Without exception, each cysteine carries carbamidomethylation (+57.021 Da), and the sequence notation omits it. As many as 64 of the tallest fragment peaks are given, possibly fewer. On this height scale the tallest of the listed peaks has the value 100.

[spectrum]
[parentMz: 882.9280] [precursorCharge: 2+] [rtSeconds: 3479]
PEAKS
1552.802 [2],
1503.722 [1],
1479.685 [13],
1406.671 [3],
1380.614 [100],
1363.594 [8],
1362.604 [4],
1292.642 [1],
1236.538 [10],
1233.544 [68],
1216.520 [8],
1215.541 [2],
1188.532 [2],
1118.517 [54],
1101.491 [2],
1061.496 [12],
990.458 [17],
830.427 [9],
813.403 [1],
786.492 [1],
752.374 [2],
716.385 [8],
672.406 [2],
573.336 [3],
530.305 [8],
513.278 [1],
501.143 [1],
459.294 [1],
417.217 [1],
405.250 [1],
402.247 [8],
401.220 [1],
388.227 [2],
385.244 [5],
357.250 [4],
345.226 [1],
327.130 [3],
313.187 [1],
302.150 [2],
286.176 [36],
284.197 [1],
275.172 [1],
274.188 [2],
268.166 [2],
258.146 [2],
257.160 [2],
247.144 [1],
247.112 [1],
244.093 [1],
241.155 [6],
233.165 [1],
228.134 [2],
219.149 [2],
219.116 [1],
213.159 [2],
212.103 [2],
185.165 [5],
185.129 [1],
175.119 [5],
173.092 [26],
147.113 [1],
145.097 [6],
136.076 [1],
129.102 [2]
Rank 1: TALVFN[Deamidated]GACNWQGAVR
Estimated confidence: secure, 99%
Modifications: deamidation on N6
Monoisotopic mass: 1763.8413 Da
Matched intensity: 84%
Protein match: Prolyl oligopeptidase family serine peptidase (FUT82_14215, A0A0B7GV30)
Location: 144-159
Peak annotations:
mz,ion
145.097,a2
173.092,b2
175.119,y1
185.129,internal AL
185.165,internal LV-CO
213.159,internal LV
219.149,internal VF-CO
228.134,internal GAV
244.093,internal N[Deamidated]GA
247.144,internal VF
257.160,y2-NH3
268.166,b3-H2O
274.188,y2
284.197,internal ALV
286.176,b3
345.226,y3
357.250,a4
385.244,b4
402.247,y4
513.278,y5-NH3
530.305,y5
716.385,y6
813.403,y7-NH3
830.427,y7
990.458,y8
1061.496,y9
1101.491,y10-NH3
1118.517,y10
1216.520,y11-NH3
1233.544,y11
1380.614,y12
1479.685,y13

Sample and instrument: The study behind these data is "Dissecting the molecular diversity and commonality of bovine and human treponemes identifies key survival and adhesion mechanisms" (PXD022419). Conditions of this sample: organism: Treponema phagedenis; material: cell pellet. Protein cleavage by trypsin. The mass spectrometer used for acquisition was Q Exactive.